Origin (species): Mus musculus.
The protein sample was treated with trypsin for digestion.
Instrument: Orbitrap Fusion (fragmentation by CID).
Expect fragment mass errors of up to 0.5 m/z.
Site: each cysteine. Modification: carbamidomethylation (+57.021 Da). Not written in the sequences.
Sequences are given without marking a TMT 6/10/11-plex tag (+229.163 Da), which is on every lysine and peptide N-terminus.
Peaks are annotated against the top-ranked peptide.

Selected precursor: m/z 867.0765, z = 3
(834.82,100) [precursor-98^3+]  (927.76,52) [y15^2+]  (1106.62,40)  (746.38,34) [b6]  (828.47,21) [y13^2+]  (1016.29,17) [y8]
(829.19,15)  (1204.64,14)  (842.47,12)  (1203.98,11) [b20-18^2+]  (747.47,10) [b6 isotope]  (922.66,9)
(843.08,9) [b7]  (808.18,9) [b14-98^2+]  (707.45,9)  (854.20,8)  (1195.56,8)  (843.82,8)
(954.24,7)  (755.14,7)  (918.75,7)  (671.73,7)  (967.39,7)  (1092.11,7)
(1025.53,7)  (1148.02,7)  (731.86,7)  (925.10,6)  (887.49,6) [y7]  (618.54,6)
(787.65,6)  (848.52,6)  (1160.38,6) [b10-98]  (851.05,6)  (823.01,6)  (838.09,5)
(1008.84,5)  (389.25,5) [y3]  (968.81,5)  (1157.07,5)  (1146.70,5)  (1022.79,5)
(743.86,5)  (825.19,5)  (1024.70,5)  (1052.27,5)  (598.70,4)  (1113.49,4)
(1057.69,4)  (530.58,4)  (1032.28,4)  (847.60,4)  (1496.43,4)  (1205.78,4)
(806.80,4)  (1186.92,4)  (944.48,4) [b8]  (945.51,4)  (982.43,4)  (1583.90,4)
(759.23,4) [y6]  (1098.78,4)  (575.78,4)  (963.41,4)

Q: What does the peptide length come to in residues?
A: 21 residues long.

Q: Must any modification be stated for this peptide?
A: Affirmative: oxidation on M9 and phosphorylation on S10.

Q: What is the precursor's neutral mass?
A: 2598.208 Da, where the mass equals 3 times (m/z − 1.00728).

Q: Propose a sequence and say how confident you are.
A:
* ETTGGAPTM[Oxidation]S[Phospho]PDLEQEQLTIR (0.98)

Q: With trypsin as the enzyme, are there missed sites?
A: None.

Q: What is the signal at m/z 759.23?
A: Assignment for m/z 759.23: y6, i.e. the last 6 residues (EQLTIR), charge 1+.

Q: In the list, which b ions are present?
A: b6, b7 and b8.

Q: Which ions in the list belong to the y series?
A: y3, y6, y7, y8, y13 and y15.